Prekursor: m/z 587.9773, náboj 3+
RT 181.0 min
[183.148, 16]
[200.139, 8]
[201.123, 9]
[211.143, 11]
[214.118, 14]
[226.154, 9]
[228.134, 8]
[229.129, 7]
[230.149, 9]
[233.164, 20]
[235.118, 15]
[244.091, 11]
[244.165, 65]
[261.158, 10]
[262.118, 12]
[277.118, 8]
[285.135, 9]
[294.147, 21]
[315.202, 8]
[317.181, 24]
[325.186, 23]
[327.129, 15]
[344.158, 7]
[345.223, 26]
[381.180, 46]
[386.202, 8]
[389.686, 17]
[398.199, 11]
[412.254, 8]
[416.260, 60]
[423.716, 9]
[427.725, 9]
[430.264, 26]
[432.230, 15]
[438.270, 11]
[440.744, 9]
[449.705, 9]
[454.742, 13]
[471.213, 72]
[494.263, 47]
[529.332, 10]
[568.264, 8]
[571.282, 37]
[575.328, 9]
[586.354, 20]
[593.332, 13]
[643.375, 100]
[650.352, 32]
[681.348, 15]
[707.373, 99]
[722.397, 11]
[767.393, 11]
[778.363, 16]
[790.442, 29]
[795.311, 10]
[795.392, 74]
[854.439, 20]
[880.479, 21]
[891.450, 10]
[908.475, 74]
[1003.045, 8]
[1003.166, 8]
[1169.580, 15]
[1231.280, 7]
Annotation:
294.147 → y2+
381.180 → y3+
494.263 → y4+
593.332 → y5+
650.352 → y6+
707.373 → y7+
854.439 → y8+
427.725 → y8++
471.213 → b3+
568.264 → b4+
681.348 → b5+
795.392 → b6+
398.199 → b6++
908.475 → b7+
454.742 → b7++
1169.580 → b10+
230.149 → y2-CH4SO+
277.118 → y2-NH3+
317.181 → y3-CH4SO+
430.264 → y4-CH4SO+
529.332 → y5-CH4SO+
586.354 → y6-CH4SO+
643.375 → y7-CH4SO+
790.442 → y8-CH4SO+
778.363 → b6-NH3+
389.686 → b6-NH3++
891.450 → b7-NH3+
767.393 → a6+
880.479 → a7+
183.148 → internal PL-CO
200.139 → internal LN-CO
201.123 → internal LS
211.143 → internal PL
214.118 → internal GGV
228.134 → internal LN
233.164 → internal LF-CO
235.118 → internal HP
261.158 → internal LF
262.118 → internal FGG
285.135 → internal FH
325.186 → internal PLN
438.270 → internal PLNL
ID: WFHPLNLFGGVLSM(ox)K
Assignment confidence: 0.99
PTMs: oxidation on M14; Molecular formula: C85H124N20O19S; Theoretical neutral mass: 1760.9072 Da; Explained intensity: 74%; Precursor neutral mass: 1760.910 Da

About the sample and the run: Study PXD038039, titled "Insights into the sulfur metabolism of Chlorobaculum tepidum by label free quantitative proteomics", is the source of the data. Source species: Chlorobaculum tepidum TLS. Digestion enzyme: trypsin. Ion dissociation was performed by HCD.